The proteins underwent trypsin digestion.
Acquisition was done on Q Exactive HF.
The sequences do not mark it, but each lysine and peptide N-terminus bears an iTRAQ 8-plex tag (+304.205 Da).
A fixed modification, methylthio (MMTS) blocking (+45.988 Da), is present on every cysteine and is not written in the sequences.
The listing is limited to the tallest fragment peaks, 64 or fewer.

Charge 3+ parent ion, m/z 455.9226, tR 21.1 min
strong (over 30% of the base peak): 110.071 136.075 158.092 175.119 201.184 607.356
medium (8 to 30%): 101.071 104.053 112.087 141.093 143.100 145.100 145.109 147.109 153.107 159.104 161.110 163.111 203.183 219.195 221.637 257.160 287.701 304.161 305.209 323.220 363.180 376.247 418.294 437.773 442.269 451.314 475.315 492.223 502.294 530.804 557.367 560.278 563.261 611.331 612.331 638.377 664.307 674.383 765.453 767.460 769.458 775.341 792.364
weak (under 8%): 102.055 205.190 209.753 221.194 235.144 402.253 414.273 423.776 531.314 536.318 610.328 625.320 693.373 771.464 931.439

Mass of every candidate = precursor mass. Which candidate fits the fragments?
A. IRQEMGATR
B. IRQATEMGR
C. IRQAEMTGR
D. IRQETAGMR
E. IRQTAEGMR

E

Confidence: 99%
Annotated peaks: [(175.119, "y1"), (158.092, "y1-17"), (363.180, "y3"), (530.804, "b7^2"), (112.087, "Imm-R-17"), (563.261, "y5"), (305.209, "tag ion"), (502.294, "b6^2"), (664.307, "y6"), (418.294, "b1"), (792.364, "y7"), (104.053, "Imm-M"), (492.223, "y4"), (101.071, "Imm-Q"), (287.701, "b2^2"), (437.773, "b5^2"), (557.367, "b2-17"), (775.341, "y7-17"), (102.055, "Imm-E"), (402.253, "b4^2"), (931.439, "y8-17")]